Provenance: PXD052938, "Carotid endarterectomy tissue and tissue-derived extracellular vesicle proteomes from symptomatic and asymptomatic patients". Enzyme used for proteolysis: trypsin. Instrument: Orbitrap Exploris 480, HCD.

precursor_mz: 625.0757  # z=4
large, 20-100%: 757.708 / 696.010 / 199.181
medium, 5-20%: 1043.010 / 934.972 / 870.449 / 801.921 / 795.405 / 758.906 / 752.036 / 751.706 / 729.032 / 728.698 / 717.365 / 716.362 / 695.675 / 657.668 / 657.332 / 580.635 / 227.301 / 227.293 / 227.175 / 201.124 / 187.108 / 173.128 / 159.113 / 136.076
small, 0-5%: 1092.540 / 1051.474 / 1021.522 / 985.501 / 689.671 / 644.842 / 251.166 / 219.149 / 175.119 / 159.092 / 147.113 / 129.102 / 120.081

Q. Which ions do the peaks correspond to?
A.
- y1, 175.12
- y4^2, 251.17
- y11^2, 644.84
- y14^2, 801.92
- y15^2, 870.45
- y15^3, 580.64
- y16^2, 934.97
- y17^2, 985.50
- y17^3, 657.33
- y18^2, 1043.01
- y18^3, 695.68
- y19^2, 1092.54
- y19^3, 728.70
- y20^3, 757.71
- y21^3, 795.41
- b2, 227.18
- a2, 199.18
- int SV-CO, 159.11
- int IS-CO, 173.13
- int SV, 187.11
- int IS, 201.12
- immonium Y, 136.08
- y17^3 iso1, 657.67
- y18^3 iso1, 696.01
- y19^3 iso1, 729.03

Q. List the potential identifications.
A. LISVDTEHSNIYLQNGPDRIGR, 99%

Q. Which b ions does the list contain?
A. b2.